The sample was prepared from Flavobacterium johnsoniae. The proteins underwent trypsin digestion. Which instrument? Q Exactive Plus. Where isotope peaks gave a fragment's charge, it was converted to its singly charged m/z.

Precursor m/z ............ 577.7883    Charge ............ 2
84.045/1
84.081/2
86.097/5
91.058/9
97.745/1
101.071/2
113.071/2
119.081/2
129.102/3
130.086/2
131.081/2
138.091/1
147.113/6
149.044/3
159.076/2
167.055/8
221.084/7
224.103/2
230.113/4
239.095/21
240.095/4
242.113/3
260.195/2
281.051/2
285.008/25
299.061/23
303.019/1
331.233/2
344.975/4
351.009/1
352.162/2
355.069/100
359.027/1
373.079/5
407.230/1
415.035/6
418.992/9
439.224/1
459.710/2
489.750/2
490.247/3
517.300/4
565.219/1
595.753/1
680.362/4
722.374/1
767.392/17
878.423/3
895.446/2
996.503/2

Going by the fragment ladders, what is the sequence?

For precursor m/z 577.7883 and charge 2+: neutral mass 1153.562 Da.

From the C-terminus, the y series, with water plus one proton (19.018) as its origin:
y1 147.113: +128.095 = K
y2 260.195: +113.082 = L/I
y3 331.233: +71.038 = A
y ion 517.300: +186.067 = possibly W, or A + D, or E + G
y ion 680.362: +163.062 = Y
y ion 767.392: +87.030 = S
y ion 895.446: +128.054 = Q
y ion 996.503: +101.057 = T
Final y -> MH+: 158.07 = possibly A + S, or G + T

What the steps support is <158.07>TQSY<186.067>ALK; they leave the rest open. L = Leu or Ile.

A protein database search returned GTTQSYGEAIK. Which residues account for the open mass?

158.07: GT, 158.069 by calculation
186.067: GE, 186.064 by calculation
Peptide mass: 1153.562 Da (calculated).

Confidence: 0.99
Peak assignments: Imm-E-H2O 84.045, Imm-K-NH3 84.081, Imm-L/I 86.097, Imm-Q 101.071, y1-H2O 129.102, y1-NH3 130.086, a2 131.081, y1 147.113, b2 159.076, b3-H2O 242.113, y2 260.195, y3 331.233, y8-H2O++ 439.224, y9-H2O++ 489.750, y9-NH3++ 490.247, y5 517.300, y6 680.362, y7 767.392, y8-NH3 878.423, y8 895.446, y9 996.503